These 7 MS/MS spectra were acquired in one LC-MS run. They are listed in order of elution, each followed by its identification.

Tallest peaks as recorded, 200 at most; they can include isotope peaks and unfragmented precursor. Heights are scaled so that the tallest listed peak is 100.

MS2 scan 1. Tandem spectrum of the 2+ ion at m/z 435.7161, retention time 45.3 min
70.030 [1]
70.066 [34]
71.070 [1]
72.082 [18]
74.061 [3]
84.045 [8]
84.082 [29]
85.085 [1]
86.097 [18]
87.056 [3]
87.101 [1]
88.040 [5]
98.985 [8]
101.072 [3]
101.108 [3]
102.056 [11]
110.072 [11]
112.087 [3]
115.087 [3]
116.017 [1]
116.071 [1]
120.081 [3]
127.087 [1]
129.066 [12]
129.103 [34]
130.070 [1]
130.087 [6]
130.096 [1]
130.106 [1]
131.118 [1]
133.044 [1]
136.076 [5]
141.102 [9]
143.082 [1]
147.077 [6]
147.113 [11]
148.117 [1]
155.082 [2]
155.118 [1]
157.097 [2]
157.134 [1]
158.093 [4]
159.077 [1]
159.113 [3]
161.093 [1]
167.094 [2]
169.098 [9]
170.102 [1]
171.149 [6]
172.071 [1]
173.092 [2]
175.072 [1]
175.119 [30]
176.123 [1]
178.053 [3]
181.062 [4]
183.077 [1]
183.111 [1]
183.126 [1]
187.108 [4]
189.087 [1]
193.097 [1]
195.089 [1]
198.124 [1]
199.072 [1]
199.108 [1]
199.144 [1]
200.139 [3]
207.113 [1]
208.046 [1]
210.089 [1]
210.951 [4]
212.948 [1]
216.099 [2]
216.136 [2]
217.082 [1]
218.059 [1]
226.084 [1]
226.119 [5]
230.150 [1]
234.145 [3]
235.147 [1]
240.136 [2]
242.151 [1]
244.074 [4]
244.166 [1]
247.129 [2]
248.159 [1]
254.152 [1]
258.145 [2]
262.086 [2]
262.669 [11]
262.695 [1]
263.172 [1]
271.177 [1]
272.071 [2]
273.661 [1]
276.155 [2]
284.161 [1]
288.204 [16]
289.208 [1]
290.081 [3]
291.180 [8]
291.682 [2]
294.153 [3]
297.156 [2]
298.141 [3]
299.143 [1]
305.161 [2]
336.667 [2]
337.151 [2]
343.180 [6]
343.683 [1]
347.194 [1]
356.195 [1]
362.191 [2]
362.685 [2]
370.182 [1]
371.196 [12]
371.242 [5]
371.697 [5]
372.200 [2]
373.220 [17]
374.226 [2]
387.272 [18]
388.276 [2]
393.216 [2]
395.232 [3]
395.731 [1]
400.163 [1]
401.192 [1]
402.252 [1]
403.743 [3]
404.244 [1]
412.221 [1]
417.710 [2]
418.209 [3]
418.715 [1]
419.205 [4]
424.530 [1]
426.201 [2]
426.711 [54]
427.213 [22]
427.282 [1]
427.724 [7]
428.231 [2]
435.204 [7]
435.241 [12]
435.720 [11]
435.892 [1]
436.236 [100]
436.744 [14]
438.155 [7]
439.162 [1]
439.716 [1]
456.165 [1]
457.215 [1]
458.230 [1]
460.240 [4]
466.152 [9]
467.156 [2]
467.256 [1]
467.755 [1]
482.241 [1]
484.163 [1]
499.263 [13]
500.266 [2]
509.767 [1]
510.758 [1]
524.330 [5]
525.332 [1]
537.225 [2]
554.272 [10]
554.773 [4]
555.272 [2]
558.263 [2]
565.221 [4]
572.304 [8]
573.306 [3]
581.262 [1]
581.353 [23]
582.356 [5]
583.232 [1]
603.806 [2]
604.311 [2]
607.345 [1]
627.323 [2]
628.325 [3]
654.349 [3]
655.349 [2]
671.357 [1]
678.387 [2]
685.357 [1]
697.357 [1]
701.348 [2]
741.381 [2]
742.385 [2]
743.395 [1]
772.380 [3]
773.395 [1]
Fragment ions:
| m/z | ion |
|---|---|
| 175.119 | y1 |
| 288.204 | y2 |
| 387.272 | y3 |
| 524.330 | y4 |
| 262.669 | y4^2 |
| 581.353 | y5 |
| 291.180 | y5^2 |
| 741.381 | y6 |
| 371.196 | y6^2 |
| 290.081 | b2 |
| 484.163 | b4 |
| 583.232 | b5 |
| 158.093 | y1-NH3 |
| 271.177 | y2-NH3 |
| 362.685 | y6-NH3^2 |
| 272.071 | b2-H2O |
| 466.152 | b4-H2O |
| 565.221 | b5-H2O |
| 102.056 | a1 |
| 262.086 | a2 |
| 456.165 | a4 |
| 426.711 | p-H2O^2 |
| 435.720 | p^2 |
| 72.082 | immonium V |
| 84.045 | immonium E-H2O |
| 86.097 | immonium L/I |
| 110.072 | immonium H |
| 112.087 | immonium R-NH3 |
| 133.044 | immonium C(cam) |
| 87.101 | immonium L/I iso1 |
| 176.123 | y1 iso1 |
| 263.172 | y4^2 iso1 |
| 289.208 | y2 iso1 |
| 291.682 | y5^2 iso1 |
| 371.697 | y6^2 iso1 |
| 372.200 | y6^2 iso2 |
| 388.276 | y3 iso1 |
| 427.213 | p-H2O^2 iso1 |
| 467.156 | b4-H2O iso1 |
| 525.332 | y4 iso1 |
| 582.356 | y5 iso1 |
| 742.385 | y6 iso1 |
| 743.395 | y6 iso2 |
Peptide: EC[+57.0215]GHVLR, confident
Theoretical neutral mass: 869.4178 Da | Mass error: -0.1 ppm | Cleavages seen: 6 of 6 | Source protein: Serine/arginine (SR)-type shuttling mRNA binding protein GBP2 (GBP2, P25555) | Location: 241-247

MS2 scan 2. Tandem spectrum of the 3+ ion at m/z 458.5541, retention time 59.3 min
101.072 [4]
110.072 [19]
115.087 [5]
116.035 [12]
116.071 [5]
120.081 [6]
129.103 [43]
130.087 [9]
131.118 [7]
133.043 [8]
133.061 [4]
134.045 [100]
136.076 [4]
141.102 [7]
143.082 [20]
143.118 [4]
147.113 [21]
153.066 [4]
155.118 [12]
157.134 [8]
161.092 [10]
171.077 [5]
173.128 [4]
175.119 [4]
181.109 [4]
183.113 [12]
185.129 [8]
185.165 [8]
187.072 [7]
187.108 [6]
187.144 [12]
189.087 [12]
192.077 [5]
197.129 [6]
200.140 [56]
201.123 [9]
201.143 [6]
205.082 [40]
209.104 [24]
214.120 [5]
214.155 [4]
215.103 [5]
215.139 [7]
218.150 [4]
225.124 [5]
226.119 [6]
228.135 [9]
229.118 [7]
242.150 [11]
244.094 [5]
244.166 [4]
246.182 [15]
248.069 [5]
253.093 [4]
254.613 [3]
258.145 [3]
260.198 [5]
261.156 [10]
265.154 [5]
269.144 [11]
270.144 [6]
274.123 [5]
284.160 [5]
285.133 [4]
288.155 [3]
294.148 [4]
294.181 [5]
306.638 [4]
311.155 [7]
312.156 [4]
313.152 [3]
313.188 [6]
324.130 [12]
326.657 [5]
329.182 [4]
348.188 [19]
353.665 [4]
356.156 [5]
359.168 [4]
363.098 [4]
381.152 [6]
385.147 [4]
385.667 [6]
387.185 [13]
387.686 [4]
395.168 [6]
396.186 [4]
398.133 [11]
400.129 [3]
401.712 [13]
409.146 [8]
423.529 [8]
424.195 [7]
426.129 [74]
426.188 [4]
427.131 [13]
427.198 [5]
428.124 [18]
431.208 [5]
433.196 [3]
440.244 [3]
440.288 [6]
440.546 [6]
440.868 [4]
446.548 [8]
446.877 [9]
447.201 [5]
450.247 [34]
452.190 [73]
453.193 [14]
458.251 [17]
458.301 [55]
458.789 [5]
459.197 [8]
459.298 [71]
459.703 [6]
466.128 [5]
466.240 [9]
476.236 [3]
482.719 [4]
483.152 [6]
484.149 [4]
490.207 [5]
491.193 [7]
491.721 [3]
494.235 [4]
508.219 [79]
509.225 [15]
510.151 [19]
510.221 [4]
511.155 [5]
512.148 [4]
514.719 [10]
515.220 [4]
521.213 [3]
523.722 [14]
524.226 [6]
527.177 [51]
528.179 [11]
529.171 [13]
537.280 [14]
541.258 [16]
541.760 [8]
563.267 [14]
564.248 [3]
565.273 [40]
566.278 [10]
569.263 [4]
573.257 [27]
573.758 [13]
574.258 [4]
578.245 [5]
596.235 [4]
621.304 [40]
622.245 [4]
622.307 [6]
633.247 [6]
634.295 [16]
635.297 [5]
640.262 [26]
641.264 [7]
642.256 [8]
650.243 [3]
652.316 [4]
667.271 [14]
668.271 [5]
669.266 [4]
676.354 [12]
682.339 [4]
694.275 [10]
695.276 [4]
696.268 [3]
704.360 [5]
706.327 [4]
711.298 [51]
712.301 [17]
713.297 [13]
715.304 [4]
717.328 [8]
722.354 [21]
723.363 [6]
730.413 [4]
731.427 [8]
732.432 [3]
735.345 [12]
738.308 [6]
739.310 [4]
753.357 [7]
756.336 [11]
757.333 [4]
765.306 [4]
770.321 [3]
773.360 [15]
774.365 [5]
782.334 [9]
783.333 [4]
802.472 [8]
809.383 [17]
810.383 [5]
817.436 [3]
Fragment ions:
| m/z | ion |
|---|---|
| 147.113 | y1 |
| 261.156 | y2 |
| 348.188 | y3 |
| 508.219 | y4 |
| 254.613 | y4^2 |
| 621.304 | y5 |
| 311.155 | y5^2 |
| 722.354 | y6 |
| 809.383 | y7 |
| 209.104 | b2 |
| 324.130 | b3 |
| 395.168 | b4 |
| 452.190 | b5 |
| 565.273 | b6 |
| 326.657 | b7^2 |
| 753.357 | b8 |
| 129.103 | y1-H2O |
| 130.087 | y1-NH3 |
| 490.207 | y4-H2O |
| 491.193 | y4-NH3 |
| 396.186 | y7-H2O^2 |
| 634.295 | b7-H2O |
| 735.345 | b8-H2O |
| 181.109 | a2 |
| 424.195 | a5 |
| 537.280 | a6 |
| 242.150 | AGI internal |
| 244.094 | DAG internal |
| 258.145 | GIS internal |
| 329.182 | AGIS internal |
| 381.152 | HDAG internal |
| 110.072 | immonium H |
| 133.043 | immonium C(cam) |
| 453.193 | b5 iso1 |
| 509.225 | y4 iso1 |
| 566.278 | b6 iso1 |
| 622.307 | y5 iso1 |
| 635.297 | b7-H2O iso1 |
| 723.363 | y6 iso1 |
| 810.383 | y7 iso1 |
Peptide: AHDAGISTLC[+57.0215]SNK, confident
Theoretical neutral mass: 1372.6405 Da | Mass error: -0.0 ppm | Cleavages seen: 11 of 12 | Source protein: Periodic tryptophan protein 1 (PWP1, P21304) | Location: 420-432

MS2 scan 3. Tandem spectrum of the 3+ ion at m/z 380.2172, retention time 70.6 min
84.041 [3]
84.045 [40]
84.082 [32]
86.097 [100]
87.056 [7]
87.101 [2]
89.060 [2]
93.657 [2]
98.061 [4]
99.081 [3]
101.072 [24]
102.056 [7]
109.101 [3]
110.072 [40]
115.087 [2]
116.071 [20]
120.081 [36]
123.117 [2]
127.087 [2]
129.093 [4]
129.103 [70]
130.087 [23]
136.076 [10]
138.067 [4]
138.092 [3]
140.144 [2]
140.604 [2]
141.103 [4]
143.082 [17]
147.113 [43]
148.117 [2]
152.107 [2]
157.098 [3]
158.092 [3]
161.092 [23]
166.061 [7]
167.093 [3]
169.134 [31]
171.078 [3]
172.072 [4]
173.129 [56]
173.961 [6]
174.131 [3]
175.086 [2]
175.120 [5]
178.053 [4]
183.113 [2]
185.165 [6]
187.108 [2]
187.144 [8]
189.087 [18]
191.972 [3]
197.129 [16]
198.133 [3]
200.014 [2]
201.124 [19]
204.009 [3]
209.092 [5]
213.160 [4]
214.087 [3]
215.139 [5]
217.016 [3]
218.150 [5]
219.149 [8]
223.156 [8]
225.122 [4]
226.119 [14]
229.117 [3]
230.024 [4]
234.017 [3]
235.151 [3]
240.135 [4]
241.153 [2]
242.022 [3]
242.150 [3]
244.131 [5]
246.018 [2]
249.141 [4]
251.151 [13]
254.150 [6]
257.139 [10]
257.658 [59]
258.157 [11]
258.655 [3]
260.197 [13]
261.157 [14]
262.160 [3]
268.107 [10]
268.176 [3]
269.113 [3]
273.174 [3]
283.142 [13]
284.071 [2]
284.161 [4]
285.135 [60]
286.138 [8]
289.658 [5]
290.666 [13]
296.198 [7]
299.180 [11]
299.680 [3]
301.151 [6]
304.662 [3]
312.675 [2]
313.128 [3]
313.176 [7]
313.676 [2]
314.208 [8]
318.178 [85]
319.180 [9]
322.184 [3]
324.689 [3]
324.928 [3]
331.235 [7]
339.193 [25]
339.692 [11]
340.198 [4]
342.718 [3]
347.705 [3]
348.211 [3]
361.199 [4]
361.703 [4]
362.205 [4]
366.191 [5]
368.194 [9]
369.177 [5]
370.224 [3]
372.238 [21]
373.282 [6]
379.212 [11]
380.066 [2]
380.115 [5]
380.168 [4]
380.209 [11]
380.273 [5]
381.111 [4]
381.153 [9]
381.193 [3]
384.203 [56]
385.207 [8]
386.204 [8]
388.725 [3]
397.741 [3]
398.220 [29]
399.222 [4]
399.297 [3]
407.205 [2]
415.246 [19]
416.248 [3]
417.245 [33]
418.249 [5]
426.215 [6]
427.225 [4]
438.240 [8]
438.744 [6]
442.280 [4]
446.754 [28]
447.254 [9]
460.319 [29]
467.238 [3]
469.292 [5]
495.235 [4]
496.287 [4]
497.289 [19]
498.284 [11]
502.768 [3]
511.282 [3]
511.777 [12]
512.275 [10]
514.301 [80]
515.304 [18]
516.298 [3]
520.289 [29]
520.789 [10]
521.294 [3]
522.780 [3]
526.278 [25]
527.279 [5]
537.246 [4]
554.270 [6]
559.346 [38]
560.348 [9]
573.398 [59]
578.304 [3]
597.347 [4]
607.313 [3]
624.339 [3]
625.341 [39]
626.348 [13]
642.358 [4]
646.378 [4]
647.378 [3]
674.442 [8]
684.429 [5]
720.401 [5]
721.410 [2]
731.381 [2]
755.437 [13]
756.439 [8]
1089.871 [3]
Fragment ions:
| m/z | ion |
|---|---|
| 147.113 | y1 |
| 261.157 | y2 |
| 318.178 | y3 |
| 417.245 | y4 |
| 514.301 | y5 |
| 257.658 | y5^2 |
| 642.358 | y6 |
| 755.437 | y7 |
| 446.754 | y8^2 |
| 520.289 | y9^2 |
| 384.203 | b3 |
| 497.289 | b4 |
| 625.341 | b5 |
| 313.176 | b5^2 |
| 129.103 | y1-H2O |
| 130.087 | y1-NH3 |
| 244.131 | y2-NH3 |
| 301.151 | y3-NH3 |
| 249.141 | y5-NH3^2 |
| 438.240 | y8-NH3^2 |
| 511.777 | y9-NH3^2 |
| 366.191 | b3-H2O |
| 304.662 | b5-NH3^2 |
| 219.149 | a2 |
| 469.292 | a4 |
| 597.347 | a5 |
| 157.098 | VG internal |
| 169.134 | PV-CO internal |
| 172.072 | GN internal |
| 197.129 | PV internal |
| 223.156 | HL-CO internal |
| 226.119 | QP internal |
| 242.150 | LQ internal |
| 251.151 | HL internal |
| 254.150 | PVG internal |
| 257.139 | FH-CO internal |
| 285.135 | FH internal |
| 368.194 | PVGN internal |
| 379.212 | HLQ internal |
| 398.220 | FHL internal |
| 526.278 | FHLQ internal |
| 84.045 | immonium Q-NH3 |
| 84.082 | immonium K-NH3 |
| 86.097 | immonium L/I |
| 87.056 | immonium N |
| 101.072 | immonium Q |
| 110.072 | immonium H |
| 120.081 | immonium F |
| 87.101 | immonium L/I iso1 |
| 148.117 | y1 iso1 |
| 198.133 | PV internal iso1 |
| 258.157 | y5^2 iso1 |
| 262.160 | y2 iso1 |
| 286.138 | FH internal iso1 |
| 313.676 | b5^2 iso1 |
| 319.180 | y3 iso1 |
| 385.207 | b3 iso1 |
| 399.222 | FHL internal iso1 |
| 418.249 | y4 iso1 |
| 438.744 | y8-NH3^2 iso1 |
| 447.254 | y8^2 iso1 |
| 512.275 | y9-NH3^2 iso1 |
| 515.304 | y5 iso1 |
| 520.789 | y9^2 iso1 |
| 521.294 | y9^2 iso2 |
| 527.279 | FHLQ internal iso1 |
| 626.348 | b5 iso1 |
| 756.439 | y7 iso1 |
Peptide: VFHLQPVGNK, confident
Theoretical neutral mass: 1137.6295 Da | Mass error: +0.3 ppm | Cleavages seen: 9 of 9 | Source protein: U3 small nucleolar RNA-associated protein 4 (UTP4, Q06679) | Location: 450-459

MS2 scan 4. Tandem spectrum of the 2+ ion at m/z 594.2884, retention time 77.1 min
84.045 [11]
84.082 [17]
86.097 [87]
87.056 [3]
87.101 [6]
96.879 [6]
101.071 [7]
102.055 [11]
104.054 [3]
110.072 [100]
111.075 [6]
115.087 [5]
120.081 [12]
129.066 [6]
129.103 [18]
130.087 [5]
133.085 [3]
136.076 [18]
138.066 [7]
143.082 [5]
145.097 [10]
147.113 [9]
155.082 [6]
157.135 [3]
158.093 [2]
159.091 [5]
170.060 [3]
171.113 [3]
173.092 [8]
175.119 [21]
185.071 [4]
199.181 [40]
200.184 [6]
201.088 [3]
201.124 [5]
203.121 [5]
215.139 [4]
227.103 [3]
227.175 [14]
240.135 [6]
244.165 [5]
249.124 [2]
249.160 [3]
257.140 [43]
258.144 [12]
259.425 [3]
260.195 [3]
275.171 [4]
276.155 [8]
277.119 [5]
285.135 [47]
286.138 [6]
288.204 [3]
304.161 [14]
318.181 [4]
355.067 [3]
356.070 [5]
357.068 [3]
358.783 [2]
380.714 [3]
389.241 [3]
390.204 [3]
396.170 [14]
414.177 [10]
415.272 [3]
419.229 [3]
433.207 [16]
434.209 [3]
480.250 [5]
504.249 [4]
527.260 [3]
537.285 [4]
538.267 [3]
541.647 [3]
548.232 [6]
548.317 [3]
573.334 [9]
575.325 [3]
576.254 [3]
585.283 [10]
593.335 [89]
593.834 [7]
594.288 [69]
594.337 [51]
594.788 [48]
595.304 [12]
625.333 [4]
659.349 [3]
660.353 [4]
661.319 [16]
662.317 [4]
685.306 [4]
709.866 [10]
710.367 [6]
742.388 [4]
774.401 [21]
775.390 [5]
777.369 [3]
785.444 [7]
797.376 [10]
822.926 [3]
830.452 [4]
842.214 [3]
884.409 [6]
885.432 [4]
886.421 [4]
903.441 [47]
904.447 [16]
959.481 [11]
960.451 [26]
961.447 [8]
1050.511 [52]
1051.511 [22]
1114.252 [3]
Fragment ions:
| m/z | ion |
|---|---|
| 175.119 | y1 |
| 304.161 | y2 |
| 433.207 | y3 |
| 548.232 | y4 |
| 661.319 | y5 |
| 774.401 | y6 |
| 903.441 | y7 |
| 1050.511 | y8 |
| 285.135 | b2 |
| 414.177 | b3 |
| 527.260 | b4 |
| 884.409 | b7 |
| 158.093 | y1-NH3 |
| 885.432 | y7-H2O |
| 886.421 | y7-NH3 |
| 396.170 | b3-H2O |
| 257.140 | a2 |
| 585.283 | p-H2O^2 |
| 594.288 | p^2 |
| 199.181 | IL-CO internal |
| 227.175 | IL internal |
| 249.124 | FE-CO internal |
| 277.119 | FE internal |
| 390.204 | FEI internal |
| 84.045 | immonium E-H2O |
| 86.097 | immonium L/I |
| 102.055 | immonium E |
| 110.072 | immonium H |
| 120.081 | immonium F |
| 87.101 | immonium L/I iso1 |
| 111.075 | immonium H iso1 |
| 200.184 | IL-CO internal iso1 |
| 258.144 | a2 iso1 |
| 286.138 | b2 iso1 |
| 434.209 | y3 iso1 |
| 594.788 | p^2 iso1 |
| 662.317 | y5 iso1 |
| 904.447 | y7 iso1 |
| 1051.511 | y8 iso1 |
Peptide: HFEILDEER, confident
Theoretical neutral mass: 1186.5619 Da | Mass error: +0.3 ppm | Cleavages seen: 8 of 8 | Source protein: Nucleolar pre-ribosomal-associated protein 2 (URB2, P47108) | Location: 547-555

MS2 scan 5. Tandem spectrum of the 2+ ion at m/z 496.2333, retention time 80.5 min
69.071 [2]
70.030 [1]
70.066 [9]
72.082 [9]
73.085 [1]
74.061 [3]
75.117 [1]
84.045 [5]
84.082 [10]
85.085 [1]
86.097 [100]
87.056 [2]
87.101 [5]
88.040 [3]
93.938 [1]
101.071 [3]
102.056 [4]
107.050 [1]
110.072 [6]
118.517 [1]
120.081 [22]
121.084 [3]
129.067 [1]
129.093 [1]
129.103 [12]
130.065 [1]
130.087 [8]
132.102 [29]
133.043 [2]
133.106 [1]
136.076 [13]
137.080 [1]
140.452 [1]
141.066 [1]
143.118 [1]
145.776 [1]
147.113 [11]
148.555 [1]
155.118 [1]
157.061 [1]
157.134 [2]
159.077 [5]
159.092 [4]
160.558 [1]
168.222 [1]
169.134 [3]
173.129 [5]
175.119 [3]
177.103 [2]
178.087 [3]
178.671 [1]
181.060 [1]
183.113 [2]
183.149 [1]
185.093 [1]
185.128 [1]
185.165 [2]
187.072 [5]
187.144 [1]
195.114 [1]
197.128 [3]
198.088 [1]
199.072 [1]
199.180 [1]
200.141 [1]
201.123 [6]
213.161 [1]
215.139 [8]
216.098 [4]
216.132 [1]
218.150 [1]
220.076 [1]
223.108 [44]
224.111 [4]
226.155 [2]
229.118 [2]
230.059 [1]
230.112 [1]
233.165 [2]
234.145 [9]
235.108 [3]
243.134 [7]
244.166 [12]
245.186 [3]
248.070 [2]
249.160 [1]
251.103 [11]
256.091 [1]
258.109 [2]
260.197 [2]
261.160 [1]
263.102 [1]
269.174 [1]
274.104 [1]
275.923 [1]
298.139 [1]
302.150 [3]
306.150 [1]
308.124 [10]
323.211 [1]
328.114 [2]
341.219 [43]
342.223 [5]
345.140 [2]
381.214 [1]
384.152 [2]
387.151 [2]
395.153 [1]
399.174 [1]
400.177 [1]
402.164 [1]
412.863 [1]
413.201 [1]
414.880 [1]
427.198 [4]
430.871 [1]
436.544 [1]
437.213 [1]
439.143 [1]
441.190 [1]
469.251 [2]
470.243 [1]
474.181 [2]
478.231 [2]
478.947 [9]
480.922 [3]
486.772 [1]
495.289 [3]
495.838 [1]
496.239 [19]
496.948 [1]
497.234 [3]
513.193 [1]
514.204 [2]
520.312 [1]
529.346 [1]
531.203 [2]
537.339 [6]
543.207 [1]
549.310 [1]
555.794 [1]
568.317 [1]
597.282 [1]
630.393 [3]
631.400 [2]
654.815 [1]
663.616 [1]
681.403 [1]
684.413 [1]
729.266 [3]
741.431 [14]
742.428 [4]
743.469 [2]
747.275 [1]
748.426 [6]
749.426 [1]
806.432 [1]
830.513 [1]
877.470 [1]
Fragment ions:
| m/z | ion |
|---|---|
| 132.102 | y1 |
| 245.186 | y2 |
| 187.072 | b2 |
| 274.104 | b3 |
| 402.164 | b4 |
| 531.203 | b5 |
| 747.275 | b7 |
| 256.091 | b3-H2O |
| 384.152 | b4-H2O |
| 513.193 | b5-H2O |
| 729.266 | b7-H2O |
| 88.040 | a1 |
| 159.077 | a2 |
| 345.140 | SQE internal |
| 387.151 | QEE internal |
| 474.181 | SQEE internal |
| 84.045 | immonium E-H2O |
| 86.097 | immonium L/I |
| 101.071 | immonium Q |
| 102.056 | immonium E |
| 87.101 | immonium L/I iso1 |
| 133.106 | y1 iso1 |
Peptide: DASQEESLI, confident
Theoretical neutral mass: 990.4506 Da | Mass error: +1.5 ppm | Cleavages seen: 6 of 8 | Source protein: V-type proton ATPase subunit B (VMA2, P16140) | Location: 509-517
Apparently also in the isolation window: SYGFPVPPK [z=2] - y1 147.113, y2 244.166, b2 251.103, b3 308.124, y3 341.219, y5 537.339, y6 684.413, y7 741.431

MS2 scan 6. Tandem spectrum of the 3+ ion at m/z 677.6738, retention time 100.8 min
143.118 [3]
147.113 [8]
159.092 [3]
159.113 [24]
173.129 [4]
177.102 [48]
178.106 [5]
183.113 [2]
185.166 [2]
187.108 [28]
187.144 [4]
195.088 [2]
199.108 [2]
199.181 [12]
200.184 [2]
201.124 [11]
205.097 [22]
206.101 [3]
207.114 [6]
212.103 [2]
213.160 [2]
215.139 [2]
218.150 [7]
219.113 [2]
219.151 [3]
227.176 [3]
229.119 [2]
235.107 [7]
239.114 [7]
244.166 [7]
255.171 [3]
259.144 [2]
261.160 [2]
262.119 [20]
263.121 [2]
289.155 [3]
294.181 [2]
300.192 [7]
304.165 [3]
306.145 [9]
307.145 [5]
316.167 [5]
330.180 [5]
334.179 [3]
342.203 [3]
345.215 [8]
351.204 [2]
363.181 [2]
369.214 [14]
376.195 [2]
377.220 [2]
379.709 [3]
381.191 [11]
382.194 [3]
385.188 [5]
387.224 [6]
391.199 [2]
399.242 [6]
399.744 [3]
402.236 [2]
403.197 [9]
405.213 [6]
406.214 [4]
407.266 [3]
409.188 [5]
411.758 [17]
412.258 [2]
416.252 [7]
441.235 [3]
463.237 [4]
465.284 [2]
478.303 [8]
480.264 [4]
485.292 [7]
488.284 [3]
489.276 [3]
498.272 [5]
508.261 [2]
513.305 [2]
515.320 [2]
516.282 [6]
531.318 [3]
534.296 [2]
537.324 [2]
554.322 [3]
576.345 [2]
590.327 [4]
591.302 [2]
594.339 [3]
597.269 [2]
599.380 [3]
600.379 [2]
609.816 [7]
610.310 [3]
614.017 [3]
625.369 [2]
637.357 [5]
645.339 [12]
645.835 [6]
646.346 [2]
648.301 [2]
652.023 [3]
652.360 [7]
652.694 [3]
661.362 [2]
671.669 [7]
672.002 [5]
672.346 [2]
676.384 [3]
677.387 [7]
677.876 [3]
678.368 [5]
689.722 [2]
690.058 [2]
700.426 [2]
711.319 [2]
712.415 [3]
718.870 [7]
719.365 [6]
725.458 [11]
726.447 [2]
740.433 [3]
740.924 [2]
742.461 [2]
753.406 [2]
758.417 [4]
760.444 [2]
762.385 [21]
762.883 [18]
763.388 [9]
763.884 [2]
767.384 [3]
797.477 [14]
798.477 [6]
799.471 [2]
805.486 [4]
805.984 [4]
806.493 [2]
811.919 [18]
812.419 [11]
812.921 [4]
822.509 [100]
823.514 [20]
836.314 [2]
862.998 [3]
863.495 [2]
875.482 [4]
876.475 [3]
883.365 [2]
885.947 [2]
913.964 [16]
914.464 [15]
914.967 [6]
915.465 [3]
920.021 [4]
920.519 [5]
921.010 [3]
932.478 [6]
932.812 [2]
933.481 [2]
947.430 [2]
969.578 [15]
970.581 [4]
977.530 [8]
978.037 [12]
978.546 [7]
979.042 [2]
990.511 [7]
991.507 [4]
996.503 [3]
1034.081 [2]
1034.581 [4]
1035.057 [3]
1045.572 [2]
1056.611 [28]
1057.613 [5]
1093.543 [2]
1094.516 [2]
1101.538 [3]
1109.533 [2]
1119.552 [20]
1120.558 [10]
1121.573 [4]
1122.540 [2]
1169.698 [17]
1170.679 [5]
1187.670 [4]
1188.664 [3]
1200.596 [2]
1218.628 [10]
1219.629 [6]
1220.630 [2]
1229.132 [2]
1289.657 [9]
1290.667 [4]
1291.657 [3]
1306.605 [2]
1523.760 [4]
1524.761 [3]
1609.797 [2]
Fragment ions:
| m/z | ion |
|---|---|
| 147.113 | y1 |
| 218.150 | y2 |
| 531.318 | y5 |
| 875.482 | y8 |
| 990.511 | y9 |
| 1119.552 | y10 |
| 1218.628 | y11 |
| 609.816 | y11^2 |
| 1289.657 | y12 |
| 645.339 | y12^2 |
| 718.870 | y13^2 |
| 1523.760 | y14 |
| 762.385 | y14^2 |
| 811.919 | y15^2 |
| 913.964 | y17^2 |
| 205.097 | b2 |
| 262.119 | b3 |
| 409.188 | b4 |
| 508.261 | b5 |
| 201.124 | y2-NH3 |
| 513.305 | y5-H2O |
| 1101.538 | y10-H2O |
| 177.102 | a2 |
| 381.191 | a4 |
| 480.264 | a5 |
| 671.669 | p-H2O^3 |
| 304.165 | GFV internal |
| 306.145 | SFA internal |
| 316.167 | FVS-H2O internal |
| 334.179 | FVS internal |
| 391.199 | GFVS internal |
| 405.213 | VSFA internal |
| 178.106 | a2 iso1 |
| 206.101 | b2 iso1 |
| 263.121 | b3 iso1 |
| 382.194 | a4 iso1 |
| 645.835 | y12^2 iso1 |
| 672.002 | p-H2O^3 iso1 |
| 719.365 | y13^2 iso1 |
| 762.883 | y14^2 iso1 |
| 763.388 | y14^2 iso2 |
| 763.884 | y14^2 iso3 |
| 812.419 | y15^2 iso1 |
| 812.921 | y15^2 iso2 |
| 914.464 | y17^2 iso1 |
| 914.967 | y17^2 iso2 |
| 915.465 | y17^2 iso3 |
| 991.507 | y9 iso1 |
| 1120.558 | y10 iso1 |
| 1219.629 | y11 iso1 |
| 1220.630 | y11 iso2 |
| 1290.667 | y12 iso1 |
| 1524.761 | y14 iso1 |
Peptide: GFGFVSFAVEDDTKEALAK, confident
Theoretical neutral mass: 2029.9997 Da | Mass error: -0.0 ppm | Cleavages seen: 13 of 18 | Source protein: Nucleolar protein 4 (NOP4, P37838) | Location: 67-85

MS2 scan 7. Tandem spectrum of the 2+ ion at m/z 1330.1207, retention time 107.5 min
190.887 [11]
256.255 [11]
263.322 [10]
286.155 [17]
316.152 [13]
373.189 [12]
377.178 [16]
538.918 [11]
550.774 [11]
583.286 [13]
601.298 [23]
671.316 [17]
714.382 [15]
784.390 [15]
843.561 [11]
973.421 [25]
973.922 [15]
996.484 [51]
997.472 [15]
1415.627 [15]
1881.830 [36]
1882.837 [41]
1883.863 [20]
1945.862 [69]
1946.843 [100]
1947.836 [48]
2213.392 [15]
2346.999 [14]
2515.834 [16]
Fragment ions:
| m/z | ion |
|---|---|
| 377.178 | y3 |
| 671.316 | y5 |
| 996.484 | y8 |
| 1415.627 | y13 |
| 973.421 | y18^2 |
| 286.155 | b2 |
| 373.189 | b3 |
| 601.298 | b5 |
| 714.382 | b6 |
| 1881.830 | y18-CH4SO |
| 583.286 | b5-H2O |
| 316.152 | SLD internal |
| 973.922 | y18^2 iso1 |
| 1882.837 | y18-CH4SO iso1 |
Peptide: VWSLDIPNGFDAGSGM[+15.9949]PDIFFSDR, probable
Theoretical neutral mass: 2658.2061 Da | Mass error: +7.8 ppm | Cleavages seen: 8 of 23 | Source protein: Enhancer of mRNA-decapping protein 3 (EDC3, P39998) | Location: 462-485

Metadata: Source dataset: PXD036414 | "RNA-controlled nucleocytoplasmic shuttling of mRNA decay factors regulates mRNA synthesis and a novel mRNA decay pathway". Species of origin: Saccharomyces cerevisiae. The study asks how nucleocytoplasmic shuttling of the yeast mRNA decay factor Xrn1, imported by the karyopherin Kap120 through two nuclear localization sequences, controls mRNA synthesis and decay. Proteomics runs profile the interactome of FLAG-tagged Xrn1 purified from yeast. Peptides were generated by digestion with trypsin. Instrument: Q Exactive, HCD.